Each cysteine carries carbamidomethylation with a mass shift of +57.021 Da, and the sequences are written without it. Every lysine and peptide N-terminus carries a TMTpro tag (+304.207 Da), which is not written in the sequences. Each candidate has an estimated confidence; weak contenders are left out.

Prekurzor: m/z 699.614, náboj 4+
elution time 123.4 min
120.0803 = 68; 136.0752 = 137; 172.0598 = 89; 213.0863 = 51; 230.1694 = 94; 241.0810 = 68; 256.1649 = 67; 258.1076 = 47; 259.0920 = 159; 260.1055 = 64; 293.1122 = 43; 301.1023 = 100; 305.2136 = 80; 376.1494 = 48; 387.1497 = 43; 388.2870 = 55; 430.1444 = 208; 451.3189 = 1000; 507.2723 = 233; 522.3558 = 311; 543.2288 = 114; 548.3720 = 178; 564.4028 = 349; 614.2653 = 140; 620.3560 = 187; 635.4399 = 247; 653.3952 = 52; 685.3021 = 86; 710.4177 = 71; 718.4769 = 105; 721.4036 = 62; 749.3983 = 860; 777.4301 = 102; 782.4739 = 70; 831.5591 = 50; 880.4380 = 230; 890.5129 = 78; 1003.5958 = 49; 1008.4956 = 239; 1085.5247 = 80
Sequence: SDLEMQYETLQEELM[+15.9949]ALK
Estimated confidence: almost certain, 99%
Close rivals: none
PTMs: oxidation on M15; Explained intensity: 68%; Bonds covered: 9 of 17; Taxon: Homo sapiens; Measured neutral mass: 2794.427 Da
Matched peaks: Imm-Y (136.0752), internal EE-H2O (241.0810), internal QE (258.1076), internal EE (259.0920), internal MQ (260.1055), internal YE (293.1122), tag ion (305.2136), internal QEE (387.1497), y1 (451.3189), b2 (507.2723), y2 (564.4028), b3 (620.3560), y3 (635.4399), y4-CH4SO (718.4769), a4 (721.4036), b4 (749.3983), y4 (782.4739), y5-CH4SO (831.5591), b5 (880.4380), b6 (1008.4956)

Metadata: The material is from Mus musculus. Sample conditions: material: chondrocytes; extract: total protein (unenriched); fraction: 09. Proteolysis: trypsin. Instrument for these spectra: Orbitrap Fusion Lumos.